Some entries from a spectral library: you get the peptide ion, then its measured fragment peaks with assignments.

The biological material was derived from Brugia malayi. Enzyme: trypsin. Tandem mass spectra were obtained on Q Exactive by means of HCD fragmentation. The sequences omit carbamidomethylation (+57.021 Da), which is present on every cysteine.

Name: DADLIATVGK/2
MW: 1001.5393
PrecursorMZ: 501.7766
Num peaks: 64
101.071 4
102.055 3
110.071 7
113.071 3
114.055 4
120.081 11
127.087 3
129.102 30 y1-18
130.086 14 y1-17
136.075 24
141.066 18
141.102 5
142.050 3
143.118 4
145.097 4 internal AT-28
147.113 17 y1
155.081 4 internal AT-18
155.118 3
157.133 5 internal IA-28
158.092 3
159.076 100 a2
159.090 6
173.092 7 internal AT
173.128 17 internal TV-28
175.119 9
183.112 7 internal TV-18
185.128 11 internal IA
185.165 6
186.123 12 y2-18
187.071 61 b2
187.107 5 y2-17
187.144 8
197.128 3
199.180 10 internal LI-28
201.123 32 internal TV
204.134 45 y2
212.103 3
215.138 6
226.154 3
227.175 7 internal LI
229.118 13 internal DL
230.113 7
235.144 5
248.159 3
251.101 4
254.149 6
267.060 3
268.165 14
284.087 4 b3-18
286.175 7 y3-17
302.097 56 b3
303.202 20 y3
342.202 5 internal DLI
367.233 5
387.186 4 a4
404.249 14 y4
415.182 11 b4
457.276 4 y5-18
475.286 39 y5
482.259 3
496.276 4
588.370 34 y6
701.454 12 y7
816.480 25 y8
Conf.: 0.99